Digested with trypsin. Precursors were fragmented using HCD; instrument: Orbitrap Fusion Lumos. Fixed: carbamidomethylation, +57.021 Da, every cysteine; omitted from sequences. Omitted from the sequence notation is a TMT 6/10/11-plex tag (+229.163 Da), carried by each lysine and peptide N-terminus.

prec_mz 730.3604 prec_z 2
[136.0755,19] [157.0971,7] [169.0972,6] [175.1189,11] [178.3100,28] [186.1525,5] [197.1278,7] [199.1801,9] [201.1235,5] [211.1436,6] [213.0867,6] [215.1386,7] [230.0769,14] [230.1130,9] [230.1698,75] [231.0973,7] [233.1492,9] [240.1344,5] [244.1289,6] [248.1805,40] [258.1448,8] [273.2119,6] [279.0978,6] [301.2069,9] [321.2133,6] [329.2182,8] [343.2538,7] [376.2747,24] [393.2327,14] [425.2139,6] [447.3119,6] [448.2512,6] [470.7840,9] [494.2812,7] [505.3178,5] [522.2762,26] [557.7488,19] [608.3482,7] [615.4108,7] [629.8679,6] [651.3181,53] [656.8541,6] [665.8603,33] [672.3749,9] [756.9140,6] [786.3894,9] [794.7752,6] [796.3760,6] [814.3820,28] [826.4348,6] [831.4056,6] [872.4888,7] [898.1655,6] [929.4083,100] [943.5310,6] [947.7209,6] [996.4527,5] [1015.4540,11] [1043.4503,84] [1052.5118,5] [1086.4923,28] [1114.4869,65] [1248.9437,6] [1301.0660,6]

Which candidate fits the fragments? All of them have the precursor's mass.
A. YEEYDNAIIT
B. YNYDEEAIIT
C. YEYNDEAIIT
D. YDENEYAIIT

Answer: A

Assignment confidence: very strong, 99%
Assignments: imm Y at 136.0755, y2-H2O at 215.1386, int DN at 230.0769, cleaved tag at 230.1698, y2 at 233.1492, int YD at 279.0978, b1 at 393.2327, a2 at 494.2812, b2 at 522.2762, b3 at 651.3181, a4 at 786.3894, b4-H2O at 796.3760, b4 at 814.3820, b5 at 929.4083, a6 at 1015.4540, b6 at 1043.4503, a7 at 1086.4923, b7 at 1114.4869